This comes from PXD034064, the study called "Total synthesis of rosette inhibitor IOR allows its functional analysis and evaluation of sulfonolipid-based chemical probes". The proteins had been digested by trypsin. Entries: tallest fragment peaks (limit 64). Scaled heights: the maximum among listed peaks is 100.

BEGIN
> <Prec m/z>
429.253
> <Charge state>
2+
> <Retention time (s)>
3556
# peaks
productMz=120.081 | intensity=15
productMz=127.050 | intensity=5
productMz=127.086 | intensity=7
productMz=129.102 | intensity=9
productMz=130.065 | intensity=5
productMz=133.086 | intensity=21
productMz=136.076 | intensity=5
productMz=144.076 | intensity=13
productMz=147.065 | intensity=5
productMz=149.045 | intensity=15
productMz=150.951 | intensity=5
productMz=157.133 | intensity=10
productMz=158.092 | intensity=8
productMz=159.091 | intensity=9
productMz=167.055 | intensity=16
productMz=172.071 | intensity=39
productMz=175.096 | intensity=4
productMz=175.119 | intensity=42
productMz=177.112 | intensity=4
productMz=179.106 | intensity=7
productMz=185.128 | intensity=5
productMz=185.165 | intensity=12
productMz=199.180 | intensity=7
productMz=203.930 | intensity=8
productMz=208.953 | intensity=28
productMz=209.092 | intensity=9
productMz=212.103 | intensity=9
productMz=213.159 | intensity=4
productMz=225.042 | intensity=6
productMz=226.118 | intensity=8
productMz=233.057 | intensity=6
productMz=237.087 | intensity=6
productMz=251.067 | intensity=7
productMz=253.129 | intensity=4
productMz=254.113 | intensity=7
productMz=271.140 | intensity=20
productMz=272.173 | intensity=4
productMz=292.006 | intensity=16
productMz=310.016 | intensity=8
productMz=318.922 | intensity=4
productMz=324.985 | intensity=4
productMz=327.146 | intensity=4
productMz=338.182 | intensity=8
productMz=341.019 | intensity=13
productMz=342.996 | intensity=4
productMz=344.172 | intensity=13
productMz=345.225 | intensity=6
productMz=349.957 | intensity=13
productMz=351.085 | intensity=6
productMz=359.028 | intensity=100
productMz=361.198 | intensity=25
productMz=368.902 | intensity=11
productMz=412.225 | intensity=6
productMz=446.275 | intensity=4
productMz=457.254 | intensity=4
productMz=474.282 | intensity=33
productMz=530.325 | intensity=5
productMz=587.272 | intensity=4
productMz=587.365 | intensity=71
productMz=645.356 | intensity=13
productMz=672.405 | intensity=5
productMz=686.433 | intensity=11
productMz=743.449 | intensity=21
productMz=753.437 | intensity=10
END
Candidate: NGVLLWR
Reliability: confident, 99%
Molecular formula: C40H64N12O9; Bond coverage: 6 of 6; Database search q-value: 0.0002; Species: Salpingoeca rosetta; Residues whose order the peaks leave open: none
Labelled peaks: 144.076 is a2; 158.092 is y1-NH3; 159.091 is immonium W; 172.071 is b2; 175.119 is y1; 253.129 is b3-H2O; 254.113 is b3-NH3; 271.140 is b3; 344.172 is y2-NH3; 361.198 is y2; 457.254 is y3-NH3; 474.282 is y3; 587.365 is y4; 686.433 is y5; 743.449 is y6